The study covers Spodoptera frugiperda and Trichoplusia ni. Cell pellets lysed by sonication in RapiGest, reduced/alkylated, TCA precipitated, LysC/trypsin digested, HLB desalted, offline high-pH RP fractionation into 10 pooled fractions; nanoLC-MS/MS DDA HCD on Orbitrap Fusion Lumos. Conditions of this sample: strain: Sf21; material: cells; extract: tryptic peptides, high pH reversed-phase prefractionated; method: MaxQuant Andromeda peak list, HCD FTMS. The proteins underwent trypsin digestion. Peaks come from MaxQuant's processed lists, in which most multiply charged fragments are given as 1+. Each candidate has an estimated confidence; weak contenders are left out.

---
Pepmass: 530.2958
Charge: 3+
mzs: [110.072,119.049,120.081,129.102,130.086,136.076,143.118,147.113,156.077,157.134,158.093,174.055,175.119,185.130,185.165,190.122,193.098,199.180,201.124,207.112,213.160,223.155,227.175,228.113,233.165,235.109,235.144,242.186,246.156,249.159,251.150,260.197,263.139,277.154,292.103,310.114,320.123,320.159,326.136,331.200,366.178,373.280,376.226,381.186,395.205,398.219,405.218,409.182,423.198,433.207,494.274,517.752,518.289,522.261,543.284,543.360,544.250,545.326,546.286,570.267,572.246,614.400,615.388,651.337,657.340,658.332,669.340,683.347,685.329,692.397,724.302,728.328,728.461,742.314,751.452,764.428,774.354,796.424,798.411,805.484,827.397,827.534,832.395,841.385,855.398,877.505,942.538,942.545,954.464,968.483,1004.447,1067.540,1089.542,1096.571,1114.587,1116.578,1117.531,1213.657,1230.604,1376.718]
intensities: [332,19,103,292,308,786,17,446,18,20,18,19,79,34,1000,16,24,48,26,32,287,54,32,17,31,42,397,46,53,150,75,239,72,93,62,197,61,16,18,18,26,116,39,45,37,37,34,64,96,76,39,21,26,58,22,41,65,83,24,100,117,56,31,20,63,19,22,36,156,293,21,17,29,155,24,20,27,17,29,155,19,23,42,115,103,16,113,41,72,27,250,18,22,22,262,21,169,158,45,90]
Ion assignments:
m/z 147.11: y1
m/z 260.20: y2
m/z 373.28: y3
m/z 545.33: y5
m/z 692.40: y6
m/z 805.48: y7
m/z 942.54: y8
m/z 1114.59: y10
m/z 1213.66: y11
m/z 1376.72: y12
m/z 213.16: b2
m/z 376.23: b3
m/z 129.10: y1-H2O
m/z 130.09: y1-NH3
m/z 242.19: y2-H2O
m/z 1096.57: y10-H2O
m/z 185.17: a2
m/z 199.18: IL-CO internal
m/z 223.16: HI-CO internal
m/z 227.18: IL internal
m/z 235.14: YV-CO internal
m/z 249.16: LY-CO internal
m/z 251.15: HI internal
m/z 263.14: YV internal
m/z 277.15: LY internal
m/z 310.11: GDH internal
m/z 320.12: FGD internal
m/z 320.16: YVG internal
m/z 366.18: DHI internal
m/z 398.22: HIF internal
m/z 409.18: VGDH internal
m/z 423.20: GDHI internal
m/z 433.21: IFGD internal
m/z 110.07: Imm-H
m/z 120.08: Imm-F
m/z 136.08: Imm-Y
Putative IDs:
  VLYVGDHIFGDILK [0.99]
Calculated mass: 1587.8661 Da
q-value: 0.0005
Peptide ends: one end was not made by the enzyme
Residues whose order the peaks leave open: V1-L2, G5-D6, G10-D11